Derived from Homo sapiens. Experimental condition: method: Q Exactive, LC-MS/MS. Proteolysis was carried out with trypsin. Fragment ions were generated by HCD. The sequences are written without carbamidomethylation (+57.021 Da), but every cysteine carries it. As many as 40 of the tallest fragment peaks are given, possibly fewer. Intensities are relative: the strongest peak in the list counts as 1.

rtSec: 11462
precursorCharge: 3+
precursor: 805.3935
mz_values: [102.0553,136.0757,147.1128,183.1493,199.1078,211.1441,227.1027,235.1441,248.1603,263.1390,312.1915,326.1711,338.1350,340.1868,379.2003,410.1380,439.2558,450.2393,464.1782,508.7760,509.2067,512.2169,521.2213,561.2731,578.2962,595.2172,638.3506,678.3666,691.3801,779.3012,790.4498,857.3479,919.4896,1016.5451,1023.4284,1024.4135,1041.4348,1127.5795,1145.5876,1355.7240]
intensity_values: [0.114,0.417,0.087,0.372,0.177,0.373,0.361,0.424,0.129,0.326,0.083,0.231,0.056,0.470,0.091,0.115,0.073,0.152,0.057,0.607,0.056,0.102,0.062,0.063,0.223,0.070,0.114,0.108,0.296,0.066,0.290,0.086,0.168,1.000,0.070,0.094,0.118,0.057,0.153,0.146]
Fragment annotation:
102.0553  Imm-E
136.0757  Imm-Y
147.1128  y_1
183.1493  int(PL-CO)
199.1078  int(TP)
211.1441  int(PL)
227.1027  int(EP)
235.1441  a_2
248.1603  y_2
263.1390  b_2
312.1915  int(TPL)
326.1711  int(PEV)
340.1868  int(PLE)
379.2003  y_3
410.1380  int(YMD)
439.2558  int(PEVI)
450.2393  y_4
464.1782  int(DYNA)
508.7760  y_9²⁺
509.2067  b_4
561.2731  y_5-NH3
578.2962  y_5
638.3506  int(PEVIQA)
678.3666  y_12²⁺
691.3801  y_6
790.4498  y_7
857.3479  b_7
919.4896  y_8
1016.5451  y_9
1041.4348  b_9-H2O
1127.5795  y_10-H2O
1145.5876  y_10
1355.7240  y_12
What it could be:
1) VYMDYNATTPLEPEVIQAMTK (confidence 99%)
PTMs: none
Elemental formula: C107H168N24O35S2
Calculated monoisotopic mass: 2413.1545 Da
Mass error: +1.7 ppm
Protein: Selenocysteine lyase (SCLY, Q96I15)
Residues: 32-52
Taxon: Homo sapiens